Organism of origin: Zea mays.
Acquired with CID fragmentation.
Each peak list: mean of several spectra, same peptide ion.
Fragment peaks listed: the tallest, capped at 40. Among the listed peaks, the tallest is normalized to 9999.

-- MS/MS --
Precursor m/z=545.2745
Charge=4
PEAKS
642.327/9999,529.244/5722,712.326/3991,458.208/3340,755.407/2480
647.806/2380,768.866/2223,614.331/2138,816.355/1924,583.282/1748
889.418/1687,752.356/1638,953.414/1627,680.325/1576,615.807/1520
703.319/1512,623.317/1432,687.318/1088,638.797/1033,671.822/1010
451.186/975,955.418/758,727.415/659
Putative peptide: RWDALLEEVIHEHVEM(ox)R (confident)
Modified residues: oxidation on M16 | Calculated monoisotopic mass: 2177.0688 Da | Order taken from the database: R1-D3, V9-I10, H13-V14, E15-R17
Marked peaks:
451.186,y3
458.208,b3
529.244,b4
583.282,y9++
614.331,a5
615.807,y10-CH4SO++
623.317,y5-CH4SO
638.797,y10-H2O++
642.327,b5
647.806,y10++
680.325,y11-CH4SO++
687.318,y5
703.319,y11-H2O++
712.326,y11++
727.415,a6
752.356,y6-CH4SO
755.407,b6
768.866,y12++
816.355,y6
889.418,y7-CH4SO
953.414,y7